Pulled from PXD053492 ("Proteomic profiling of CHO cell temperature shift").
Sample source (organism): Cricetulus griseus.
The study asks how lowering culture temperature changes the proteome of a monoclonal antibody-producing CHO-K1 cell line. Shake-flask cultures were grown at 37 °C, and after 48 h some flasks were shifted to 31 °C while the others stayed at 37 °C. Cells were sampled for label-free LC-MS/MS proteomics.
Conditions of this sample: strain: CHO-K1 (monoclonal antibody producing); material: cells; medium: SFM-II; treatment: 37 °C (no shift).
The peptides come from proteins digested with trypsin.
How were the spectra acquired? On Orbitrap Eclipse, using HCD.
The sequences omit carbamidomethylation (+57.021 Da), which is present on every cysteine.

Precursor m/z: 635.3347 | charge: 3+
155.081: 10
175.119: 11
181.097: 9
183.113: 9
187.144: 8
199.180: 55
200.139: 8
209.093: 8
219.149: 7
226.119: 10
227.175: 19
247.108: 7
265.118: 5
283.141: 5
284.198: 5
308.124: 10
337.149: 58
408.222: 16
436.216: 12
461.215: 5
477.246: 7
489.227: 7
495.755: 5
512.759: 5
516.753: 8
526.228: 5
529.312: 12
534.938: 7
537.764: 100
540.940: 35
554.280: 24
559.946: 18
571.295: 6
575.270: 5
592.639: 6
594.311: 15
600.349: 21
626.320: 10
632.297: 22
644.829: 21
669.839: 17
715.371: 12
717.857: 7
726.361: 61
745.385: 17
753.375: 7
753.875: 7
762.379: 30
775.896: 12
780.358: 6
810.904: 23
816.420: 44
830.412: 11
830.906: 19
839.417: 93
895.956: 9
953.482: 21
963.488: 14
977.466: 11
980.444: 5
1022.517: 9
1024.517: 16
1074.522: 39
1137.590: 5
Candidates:
- LLGPANSNLAHTDAPGSIR - 99%
Formula: C81H134N26O27
Error: -4.7 ppm
Share of listed intensity explained: 49%
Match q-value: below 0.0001
Taxon: Cricetulus griseus
Neutral mass: 1902.982 Da
Residues whose order the peaks leave open: A5-N6, P15-I18
Marked peaks:
| m/z | ion |
|---|---|
| 155.081 | GP internal |
| 175.119 | y1 |
| 199.180 | a2 |
| 226.119 | GPA internal |
| 227.175 | b2 |
| 283.141 | PAN internal |
| 284.198 | b3 |
| 477.246 | y9(2+) |
| 512.759 | y10(2+) |
| 529.312 | y5 |
| 540.940 | y16(3+) |
| 559.946 | y17(3+) |
| 600.349 | y6 |
| 626.320 | y12(2+) |
| 669.839 | y13(2+) |
| 715.371 | y7 |
| 717.857 | y14-H2O(2+) |
| 753.375 | y15-H2O(2+) |
| 753.875 | y15-NH3(2+) |
| 762.379 | y15(2+) |
| 810.904 | y16(2+) |
| 816.420 | y8 |
| 830.412 | y17-H2O(2+) |
| 830.906 | y17-NH3(2+) |
| 839.417 | y17(2+) |
| 895.956 | y18(2+) |
| 953.482 | y9 |
| 1024.517 | y10 |
| 1137.590 | y11 |